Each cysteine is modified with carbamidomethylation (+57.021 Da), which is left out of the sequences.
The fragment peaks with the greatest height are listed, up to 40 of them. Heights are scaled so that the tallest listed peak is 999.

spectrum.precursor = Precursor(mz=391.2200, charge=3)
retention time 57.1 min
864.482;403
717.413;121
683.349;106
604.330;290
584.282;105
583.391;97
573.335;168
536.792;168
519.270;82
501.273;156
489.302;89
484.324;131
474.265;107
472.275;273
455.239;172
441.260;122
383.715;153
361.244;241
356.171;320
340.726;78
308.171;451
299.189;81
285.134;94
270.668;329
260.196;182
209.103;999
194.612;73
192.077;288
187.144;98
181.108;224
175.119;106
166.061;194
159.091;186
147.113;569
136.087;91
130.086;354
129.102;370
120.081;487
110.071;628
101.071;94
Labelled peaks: 147.11 y1 +K; 260.20 y2 +L; 361.24 y3 +T; 489.30 y4 +Q; 604.33 y5 +D; 717.41 y6 +I; 864.48 y7 +F; 501.27 y8^2 +H; 536.79 y9^2 +A; 308.17 b3 +VAH; 455.24 b4 +F; 683.35 b6 +ID; 129.10 y1-H2O; 130.09 y1-NH3; 472.28 y4-NH3; 181.11 int. AH-CO; 209.10 int. AH; 285.13 int. HF; 356.17 int. AHF; 101.07 Q immonium; 110.07 H immonium; 120.08 F immonium
Peptide call: VAHFIDQTLK
Reliability: secure, 99%
Modifications: none | Elemental formula: C54H86N14O15 | Theoretical neutral mass: 1170.6397 Da | Error: -1.3 ppm | Matched intensity: 73% | Protein: Plasma protease C1 inhibitor (SERPING1, P05155) | Species: Homo sapiens | Neutral mass: 1170.638 Da | Order taken from the database: none

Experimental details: Sample from Homo sapiens. Experimental condition: extract: depleted plasma, basic reversed-phase peptide fraction; fraction: 2. These are HCD spectra.